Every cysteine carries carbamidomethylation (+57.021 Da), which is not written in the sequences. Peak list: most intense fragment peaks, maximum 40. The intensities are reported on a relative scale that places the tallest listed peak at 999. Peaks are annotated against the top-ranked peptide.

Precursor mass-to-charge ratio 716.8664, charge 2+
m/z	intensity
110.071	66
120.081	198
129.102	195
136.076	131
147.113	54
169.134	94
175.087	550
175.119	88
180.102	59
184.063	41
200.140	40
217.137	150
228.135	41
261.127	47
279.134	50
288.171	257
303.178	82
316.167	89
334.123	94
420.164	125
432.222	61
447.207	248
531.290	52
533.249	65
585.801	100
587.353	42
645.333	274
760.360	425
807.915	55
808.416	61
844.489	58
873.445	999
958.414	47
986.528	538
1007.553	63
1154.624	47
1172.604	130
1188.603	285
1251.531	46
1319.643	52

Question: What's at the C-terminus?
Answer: Arginine, symbol R.

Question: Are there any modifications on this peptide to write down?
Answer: Yes. Modification(s): oxidation on M2.

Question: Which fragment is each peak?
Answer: y1 (175.119); y3 (303.178); y4 (432.222); y5 (531.290); y6 (645.333); y7 (760.360); y8 (873.445); y9 (986.528); y10 (1172.604); y11 (1319.643); b2 (261.127); b3 (447.207); internal M(+15.99)W (334.123)

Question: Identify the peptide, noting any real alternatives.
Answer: IM(+15.99)WILDNVEGAR (0.85) / IMW(+15.99)ILDNVEGAR (0.10)

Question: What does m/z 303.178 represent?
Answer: Peak m/z 303.178 -> y3: the last 3 residues (GAR), charge 1+.

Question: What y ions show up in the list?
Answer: y1, y3, y4, y5, y6, y7, y8, y9, y10 and y11.

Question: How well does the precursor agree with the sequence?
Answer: Taking 716.8663 as the calculated m/z, the error equals +0.1 ppm.